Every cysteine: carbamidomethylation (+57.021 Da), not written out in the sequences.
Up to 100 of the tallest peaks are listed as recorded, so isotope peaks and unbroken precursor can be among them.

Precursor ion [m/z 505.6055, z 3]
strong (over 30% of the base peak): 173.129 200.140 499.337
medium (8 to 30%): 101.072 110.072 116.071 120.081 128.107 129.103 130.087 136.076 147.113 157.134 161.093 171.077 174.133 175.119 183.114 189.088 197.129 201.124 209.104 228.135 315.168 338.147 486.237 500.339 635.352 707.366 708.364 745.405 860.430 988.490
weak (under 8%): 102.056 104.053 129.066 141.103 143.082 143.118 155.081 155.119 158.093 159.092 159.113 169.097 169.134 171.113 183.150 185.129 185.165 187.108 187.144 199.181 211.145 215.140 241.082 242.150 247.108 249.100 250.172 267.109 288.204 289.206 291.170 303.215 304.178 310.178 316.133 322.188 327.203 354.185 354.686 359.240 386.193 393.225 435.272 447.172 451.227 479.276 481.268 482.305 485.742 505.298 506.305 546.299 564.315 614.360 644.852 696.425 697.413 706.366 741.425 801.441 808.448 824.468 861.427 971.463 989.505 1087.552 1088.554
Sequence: SLNLVQDMDPVKR - 0.99
Elemental formula: C64H111N19O21S
Intensity explained: 38%
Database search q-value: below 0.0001
Neutral mass: 1513.795 Da
Order not shown by the fragments: S1-L2, P10-V11
Fragment annotation: 175.119 is y1, 303.215 is y2, 499.337 is y4, 250.172 is y4 2+, 614.360 is y5, 745.405 is y6, 860.430 is y7, 988.490 is y8, 1087.552 is y9, 201.124 is b2, 315.168 is b3, 158.093 is y1-NH3, 482.305 is y4-NH3, 971.463 is y8-NH3, 485.742 is y8-H2O 2+, 486.237 is y8-NH3 2+, 183.114 is b2-H2O, 173.129 is a2, 327.203 is int. NLV, 101.072 is Imm-Q, 104.053 is Imm-M, 174.133 is a2 iso1, 500.339 is y4 iso1, 861.427 is y7 iso1, 1088.554 is y9 iso1

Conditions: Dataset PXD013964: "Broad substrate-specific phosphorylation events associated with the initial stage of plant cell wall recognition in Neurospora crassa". Biological source: Neurospora crassa. Recorded for this sample: strain: FGSC 2489; genotype: wild type; medium: Vogel's salts, pre-grown on 2% sucrose; treatment: cellobiose; dose: 0.5%; time: 2 minute. Protein cleavage by trypsin. The spectra were recorded on Q Exactive.